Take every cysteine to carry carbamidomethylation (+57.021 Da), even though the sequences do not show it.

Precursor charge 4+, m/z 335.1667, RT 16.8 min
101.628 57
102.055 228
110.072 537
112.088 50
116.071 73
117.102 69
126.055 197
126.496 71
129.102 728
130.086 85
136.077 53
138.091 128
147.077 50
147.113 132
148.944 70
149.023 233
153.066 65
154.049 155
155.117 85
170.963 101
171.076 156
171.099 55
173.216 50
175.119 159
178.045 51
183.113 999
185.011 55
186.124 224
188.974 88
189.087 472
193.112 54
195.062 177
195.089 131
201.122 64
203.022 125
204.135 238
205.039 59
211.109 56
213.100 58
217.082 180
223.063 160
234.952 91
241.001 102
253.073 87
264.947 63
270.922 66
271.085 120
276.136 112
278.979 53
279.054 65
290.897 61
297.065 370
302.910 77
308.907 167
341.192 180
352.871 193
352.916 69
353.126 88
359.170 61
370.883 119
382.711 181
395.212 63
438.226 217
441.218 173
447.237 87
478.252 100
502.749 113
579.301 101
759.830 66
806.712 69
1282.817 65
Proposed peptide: EVSEEGKTHHGK (0.99)
PTMs: none; Chemical formula: C55H88N18O21; Calculated monoisotopic mass: 1336.6371 Da; Intensity explained: 33%; Cleavages seen: 7 of 11; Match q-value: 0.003; Organism: Arabidopsis thaliana; Neutral mass: 1336.638 Da
Labelled peaks: 102.055 [a1] | 110.072 [Imm-H] | 129.102 [y1-H2O] | 130.086 [y1-NH3] | 147.113 [y1] | 171.099 [y3 2+] | 186.124 [y2-H2O] | 201.122 [a2] | 204.135 [y2] | 211.109 [b2-H2O] | 341.192 [y3] | 382.711 [y7 2+] | 438.226 [y8-H2O 2+] | 447.237 [y8 2+] | 478.252 [y4] | 502.749 [y9-H2O 2+] | 579.301 [y5]

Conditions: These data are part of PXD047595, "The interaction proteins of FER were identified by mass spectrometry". The sample under study is from Arabidopsis thaliana. Proteolysis was carried out with trypsin. Acquired on Q Exactive Plus with HCD.